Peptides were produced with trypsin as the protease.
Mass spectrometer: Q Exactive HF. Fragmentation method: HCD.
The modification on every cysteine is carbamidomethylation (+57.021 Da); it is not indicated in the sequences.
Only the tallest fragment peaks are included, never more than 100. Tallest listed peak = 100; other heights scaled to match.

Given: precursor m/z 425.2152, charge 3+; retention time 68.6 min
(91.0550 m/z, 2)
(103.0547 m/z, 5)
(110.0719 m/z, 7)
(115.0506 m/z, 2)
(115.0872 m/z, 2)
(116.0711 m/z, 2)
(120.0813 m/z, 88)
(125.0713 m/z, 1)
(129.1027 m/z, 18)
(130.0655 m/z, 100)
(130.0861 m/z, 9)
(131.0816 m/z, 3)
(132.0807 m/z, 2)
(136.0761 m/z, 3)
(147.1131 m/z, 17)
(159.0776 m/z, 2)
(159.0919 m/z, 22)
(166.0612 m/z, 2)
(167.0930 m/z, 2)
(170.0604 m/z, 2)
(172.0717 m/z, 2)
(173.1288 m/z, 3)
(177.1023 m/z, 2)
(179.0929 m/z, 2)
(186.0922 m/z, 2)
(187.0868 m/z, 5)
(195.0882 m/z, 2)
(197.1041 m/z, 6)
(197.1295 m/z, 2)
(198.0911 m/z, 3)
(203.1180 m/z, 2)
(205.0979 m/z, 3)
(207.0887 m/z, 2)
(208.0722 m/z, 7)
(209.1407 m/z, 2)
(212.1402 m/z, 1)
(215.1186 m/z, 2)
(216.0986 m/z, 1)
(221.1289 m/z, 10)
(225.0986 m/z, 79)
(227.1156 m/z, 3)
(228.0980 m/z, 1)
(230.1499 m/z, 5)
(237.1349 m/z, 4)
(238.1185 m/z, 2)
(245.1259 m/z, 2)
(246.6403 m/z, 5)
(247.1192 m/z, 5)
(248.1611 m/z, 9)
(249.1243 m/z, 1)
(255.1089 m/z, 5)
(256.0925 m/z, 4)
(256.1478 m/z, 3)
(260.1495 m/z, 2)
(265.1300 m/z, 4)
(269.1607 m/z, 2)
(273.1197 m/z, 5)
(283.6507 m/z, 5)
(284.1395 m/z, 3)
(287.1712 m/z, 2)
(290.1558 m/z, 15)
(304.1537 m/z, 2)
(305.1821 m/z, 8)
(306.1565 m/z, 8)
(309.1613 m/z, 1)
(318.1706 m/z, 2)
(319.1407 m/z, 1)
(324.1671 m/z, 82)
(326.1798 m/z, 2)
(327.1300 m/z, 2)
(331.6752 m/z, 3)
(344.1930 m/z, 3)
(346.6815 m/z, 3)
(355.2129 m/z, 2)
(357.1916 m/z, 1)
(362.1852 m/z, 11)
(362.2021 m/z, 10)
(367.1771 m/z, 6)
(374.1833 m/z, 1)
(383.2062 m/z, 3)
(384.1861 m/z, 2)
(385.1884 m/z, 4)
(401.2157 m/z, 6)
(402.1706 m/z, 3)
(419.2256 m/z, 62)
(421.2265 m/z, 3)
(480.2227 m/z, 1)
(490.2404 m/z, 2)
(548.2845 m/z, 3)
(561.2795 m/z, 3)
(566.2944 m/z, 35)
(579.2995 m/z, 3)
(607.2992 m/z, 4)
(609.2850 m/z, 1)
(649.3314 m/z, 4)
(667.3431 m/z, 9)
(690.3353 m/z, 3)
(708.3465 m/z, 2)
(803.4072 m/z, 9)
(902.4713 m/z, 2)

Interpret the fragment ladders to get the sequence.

Neutral precursor mass: 1272.624 Da, from m/z 425.2152 at charge 3+.

Starting from water plus a proton (19.018), the y series reads from the C-terminus:
y1 147.1131: +128.0953 = K
y2 248.1611: +101.0480 = T
y3 305.1821: +57.0210 = G
y4 362.2021: +57.0200 = G
y5 419.2256: +57.0235 = G
y6 566.2944: +147.0688 = F
y7 667.3431: +101.0487 = T
Taking the last y ion from MH+ leaves 606.29 = an unassigned stretch

For the b series, read from the N-terminus and start from a proton (1.007):
b2 225.0986: +224.0913 = a gap (could be H + S, in either order)
b3 324.1671: +99.0685 = V
b5 607.2992: +283.1321 = a gap (could be P + W, in either order)
b6 708.3465: +101.0473 = T

Together the steps give <gap 224.0913>V<gap 283.1321>TFGGGTK, with each open stretch written as its mass.

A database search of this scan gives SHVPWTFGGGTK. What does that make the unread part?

- SH: calculated 224.091, observed 224.0913
- PW: calculated 283.132, observed 283.1321
Its calculated mass is 1272.625 Da, and the precursor gives 1272.624.

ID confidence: 99%
Peak identities: 147.1131 [y1], 248.1611 [y2], 305.1821 [y3], 362.2021 [y4], 419.2256 [y5], 566.2944 [y6], 283.6507 [y6++], 667.3431 [y7], 225.0986 [b2], 324.1671 [b3], 607.2992 [b5], 304.1537 [b5++], 708.3465 [b6], 129.1027 [y1-H2O], 130.0861 [y1-NH3], 230.1499 [y2-H2O], 116.0711 [y2-NH3++], 287.1712 [y3-H2O], 344.1930 [y4-H2O], 401.2157 [y5-H2O], 548.2845 [y6-H2O], 649.3314 [y7-H2O], 207.0887 [b2-H2O], 306.1565 [b3-H2O], 690.3353 [b6-H2O], 197.1041 [a2], 115.0506 [int. GG], 131.0816 [int. GT-CO], 159.0776 [int. GT], 172.0717 [int. GGG], 177.1023 [int. FG-CO], 197.1295 [int. VP], 205.0979 [int. FG], 209.1407 [int. HV-CO], 216.0986 [int. GGT], 221.1289 [int. TF-CO], 237.1349 [int. HV], 249.1243 [int. TF], 273.1197 [int. GGGT], 284.1395 [int. PW], 319.1407 [int. FGGG], 367.1771 [int. PWT-H2O], 383.2062 [int. VPW], 385.1884 [int. PWT], 110.0719 [Imm-H], 120.0813 [Imm-F], 159.0919 [Imm-W]